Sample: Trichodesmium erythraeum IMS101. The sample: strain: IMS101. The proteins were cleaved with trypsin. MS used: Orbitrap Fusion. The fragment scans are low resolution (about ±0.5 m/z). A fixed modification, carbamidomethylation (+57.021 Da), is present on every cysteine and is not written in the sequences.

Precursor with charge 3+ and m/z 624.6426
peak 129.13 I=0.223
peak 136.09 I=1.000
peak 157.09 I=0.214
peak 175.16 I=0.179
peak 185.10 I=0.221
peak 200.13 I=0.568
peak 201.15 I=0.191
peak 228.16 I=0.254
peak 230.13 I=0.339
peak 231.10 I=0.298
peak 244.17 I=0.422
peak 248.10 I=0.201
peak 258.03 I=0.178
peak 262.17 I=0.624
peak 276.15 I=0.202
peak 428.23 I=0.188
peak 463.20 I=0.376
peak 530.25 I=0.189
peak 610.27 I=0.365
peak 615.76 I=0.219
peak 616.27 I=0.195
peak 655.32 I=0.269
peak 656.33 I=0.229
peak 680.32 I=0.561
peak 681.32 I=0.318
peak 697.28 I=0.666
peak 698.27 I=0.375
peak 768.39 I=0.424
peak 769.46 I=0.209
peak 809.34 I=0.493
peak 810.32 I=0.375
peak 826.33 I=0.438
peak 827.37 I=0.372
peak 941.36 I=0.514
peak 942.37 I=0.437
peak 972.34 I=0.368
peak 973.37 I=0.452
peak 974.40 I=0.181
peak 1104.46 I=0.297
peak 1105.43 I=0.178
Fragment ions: imm Y at 136.09 | a2 or y1-H2O at 157.09 | y1 at 175.16 | b2 at 185.10 | y2 at 262.17 | b4 at 428.23 | y4 at 463.20 | y5 at 610.27 | b6 at 655.32 | y6-NH3 at 680.32 | y6-NH3 13C at 681.32 | y6 at 697.28 | y6 13C at 698.27 | b7 at 768.39 | b7 13C at 769.46 | y7-NH3 at 809.34 | y7 at 826.33 | y8 at 941.36 | y9 at 1104.46 | y9 13C at 1105.43
Likeliest peptide: LADKLNIYDESFNSSR
Confidence: 99%
Alternatives: none in contention
Theoretical neutral mass: 1870.9061 Da; Explained intensity: 57%; Cleavages seen: 11 of 15; Organism: Trichodesmium erythraeum